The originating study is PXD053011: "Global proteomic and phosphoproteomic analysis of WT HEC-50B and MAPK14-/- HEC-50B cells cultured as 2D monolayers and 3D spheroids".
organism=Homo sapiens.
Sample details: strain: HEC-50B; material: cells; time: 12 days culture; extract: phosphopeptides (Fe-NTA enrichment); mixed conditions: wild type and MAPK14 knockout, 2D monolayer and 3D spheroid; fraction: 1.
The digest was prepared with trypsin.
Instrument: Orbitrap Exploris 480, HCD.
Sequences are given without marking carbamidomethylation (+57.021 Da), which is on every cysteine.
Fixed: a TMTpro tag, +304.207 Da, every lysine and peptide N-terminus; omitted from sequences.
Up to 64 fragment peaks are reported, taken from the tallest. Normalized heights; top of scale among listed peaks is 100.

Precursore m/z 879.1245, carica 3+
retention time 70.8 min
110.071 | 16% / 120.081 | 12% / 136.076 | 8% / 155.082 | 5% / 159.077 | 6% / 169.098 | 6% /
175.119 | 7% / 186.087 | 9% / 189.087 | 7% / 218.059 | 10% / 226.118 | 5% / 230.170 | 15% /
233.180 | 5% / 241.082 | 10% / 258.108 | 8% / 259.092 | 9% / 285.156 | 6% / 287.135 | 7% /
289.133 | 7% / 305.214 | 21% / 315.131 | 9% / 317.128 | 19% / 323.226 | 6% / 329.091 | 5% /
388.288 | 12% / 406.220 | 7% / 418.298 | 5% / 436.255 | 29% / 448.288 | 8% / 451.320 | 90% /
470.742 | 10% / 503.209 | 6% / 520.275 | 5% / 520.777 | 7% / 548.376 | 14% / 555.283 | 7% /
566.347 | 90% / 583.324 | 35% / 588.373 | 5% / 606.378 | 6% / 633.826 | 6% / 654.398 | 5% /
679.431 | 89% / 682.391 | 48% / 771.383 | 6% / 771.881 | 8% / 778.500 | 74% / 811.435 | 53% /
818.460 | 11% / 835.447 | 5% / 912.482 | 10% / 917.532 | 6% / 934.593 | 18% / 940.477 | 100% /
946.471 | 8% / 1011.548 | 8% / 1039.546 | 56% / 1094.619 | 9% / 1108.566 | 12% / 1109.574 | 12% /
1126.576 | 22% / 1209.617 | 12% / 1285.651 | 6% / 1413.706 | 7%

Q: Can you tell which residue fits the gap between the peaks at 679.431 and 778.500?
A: The two peaks differ by 99.069; this matches valine (V), residue mass 99.068.

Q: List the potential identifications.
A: MFVEEVSTGQECGVVLDK, 0.99

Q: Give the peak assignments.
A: 120.081 -> imm(F), 159.077 -> internal-TG, 186.087 -> internal-GQ, 189.087 -> internal-ST, 218.059 -> internal-CG, 241.082 -> internal-EE-H2O, 258.108 -> internal-QE, 259.092 -> internal-EE, 287.135 -> internal-TGQ, 305.214 -> tag ion, 315.131 -> internal-GQE, 317.128 -> internal-CGV, 436.255 -> b1, 451.320 -> y1, 566.347 -> y2, 583.324 -> b2, 654.398 -> a3, 679.431 -> y3, 682.391 -> b3, 778.500 -> y4, 811.435 -> b4, 912.482 -> a5, 934.593 -> y6, 940.477 -> b5, 1011.548 -> a6, 1039.546 -> b6, 1094.619 -> y7, 1108.566 -> b7-H2O, 1109.574 -> b7-H2O isotope, 1126.576 -> b7, 1209.617 -> b8-H2O

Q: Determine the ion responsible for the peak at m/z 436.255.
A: That peak, m/z 436.255, is b1: the first residue (M), charge 1+.

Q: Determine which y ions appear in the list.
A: y1, y2, y3, y4, y6 and y7.

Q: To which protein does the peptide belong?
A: Alanine--tRNA ligase, cytoplasmic (AARS1, P49588), residues 514 to 531.

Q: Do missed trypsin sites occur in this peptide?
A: None.